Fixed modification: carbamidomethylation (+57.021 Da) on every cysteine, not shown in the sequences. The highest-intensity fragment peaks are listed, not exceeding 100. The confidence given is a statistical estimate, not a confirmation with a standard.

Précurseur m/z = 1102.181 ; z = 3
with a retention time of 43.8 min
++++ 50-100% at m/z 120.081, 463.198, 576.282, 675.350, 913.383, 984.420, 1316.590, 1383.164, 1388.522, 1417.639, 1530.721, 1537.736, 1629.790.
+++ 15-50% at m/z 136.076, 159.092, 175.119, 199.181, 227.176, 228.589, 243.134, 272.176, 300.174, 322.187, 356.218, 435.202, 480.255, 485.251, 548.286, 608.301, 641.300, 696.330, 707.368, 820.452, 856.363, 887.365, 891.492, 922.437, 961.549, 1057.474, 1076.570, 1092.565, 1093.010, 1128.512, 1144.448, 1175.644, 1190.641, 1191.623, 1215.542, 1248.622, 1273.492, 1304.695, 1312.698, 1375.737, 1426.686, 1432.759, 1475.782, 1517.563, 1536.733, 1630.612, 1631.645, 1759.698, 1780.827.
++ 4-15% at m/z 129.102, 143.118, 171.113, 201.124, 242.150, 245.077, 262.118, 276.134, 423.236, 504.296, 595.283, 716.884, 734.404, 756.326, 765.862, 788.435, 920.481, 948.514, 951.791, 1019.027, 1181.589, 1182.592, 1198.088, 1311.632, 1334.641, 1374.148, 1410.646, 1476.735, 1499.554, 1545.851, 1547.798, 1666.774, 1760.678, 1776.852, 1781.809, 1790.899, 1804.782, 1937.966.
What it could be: {"WIGQPPGLNEVLAGLELEDECAGCTDGTFR": "99%"}
PTMs: only the fixed ones | Explained intensity: 33% | Cleavages seen: 20 of 29 | From protein: Ubiquitin carboxyl-terminal hydrolase CYLD (CYLD, Q9NQC7) | Position in protein: 490-519 | Protein's organism: Homo sapiens | Precursor neutral mass: 3303.521 Da | Stretches of unproven order: W1-I2, G3-Q4, P5-V11, E16-L17
Annotation:
175.119 y1 +R
322.187 y2 +F
423.236 y3 +T
480.255 y4 +G
595.283 y5 +D
696.330 y6 +T
856.363 y7 +C
913.383 y8 +G
984.420 y9 +A
1144.448 y10 +C
1273.492 y11 +E
1388.522 y12 +D
1517.563 y13 +E
1759.698 y15 +EL
1410.646 y26²⁺
300.174 b2 +WI
485.251 b4 +GQ
1191.623 b11
1304.695 b12 +L
1375.737 b13 +A
1432.759 b14 +G
1545.851 b15 +L
1499.554 y13-H2O
272.176 a2
242.150 int LAG
356.218 int LEL
608.301 int PPGLNE
120.081 immonium F
159.092 immonium W

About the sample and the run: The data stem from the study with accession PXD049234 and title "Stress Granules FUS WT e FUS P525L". Species of origin: Homo sapiens. The sample: material: stress granule immunoprecipitate; genotype: FUS wild type; treatment: anti-GFP pull-down (GFP-G3BP1); stress: sodium arsenite 0.5 mM. Digest: trypsin. The spectra come from Orbitrap Exploris 480, and fragmentation was by HCD.